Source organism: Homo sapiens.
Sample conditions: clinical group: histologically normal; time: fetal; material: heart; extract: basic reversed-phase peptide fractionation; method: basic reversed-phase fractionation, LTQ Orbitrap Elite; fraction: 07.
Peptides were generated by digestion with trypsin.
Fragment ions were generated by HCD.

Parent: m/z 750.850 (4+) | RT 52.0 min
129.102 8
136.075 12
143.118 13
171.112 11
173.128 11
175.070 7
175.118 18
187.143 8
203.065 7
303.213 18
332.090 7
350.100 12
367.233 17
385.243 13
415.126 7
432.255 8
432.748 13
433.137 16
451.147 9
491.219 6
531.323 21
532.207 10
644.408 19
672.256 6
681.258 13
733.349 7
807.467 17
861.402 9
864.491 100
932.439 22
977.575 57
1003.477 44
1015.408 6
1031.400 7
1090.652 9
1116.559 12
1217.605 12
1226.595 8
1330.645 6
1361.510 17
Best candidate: DSM(+15.99)TVC(+57.02)WNRPDSDGGSEIIGYIVEKR
ID confidence: 90%
Calculated mass: 2999.3753 Da
Share of listed intensity explained: 66%
Protein: Titin (TTN, Q8WZ42)
Position in protein: 24760-24785
Protein's organism: Homo sapiens
Precursor neutral mass: 2999.371 Da
Order not shown by the fragments: D1-S2, V5-E17
Peaks accounted for:
  175.118 y1 +R
  303.213 y2 +K
  432.255 y3 +E
  531.323 y4 +V
  644.408 y5 +I
  807.467 y6 +Y
  864.491 y7 +G
  432.748 y7^2
  977.575 y8 +I
  1090.652 y9 +I
  203.065 b2 +DS
  350.100 b3 +M(+15.99)
  451.147 b4 +T
  332.090 b3-18
  433.137 b4-18
  532.207 b5-18
  1361.510 b11-17
  681.258 b11-17^2
  175.070 a2
  143.118 internal-IG-28
  171.112 internal-IG
  136.075 imm. Y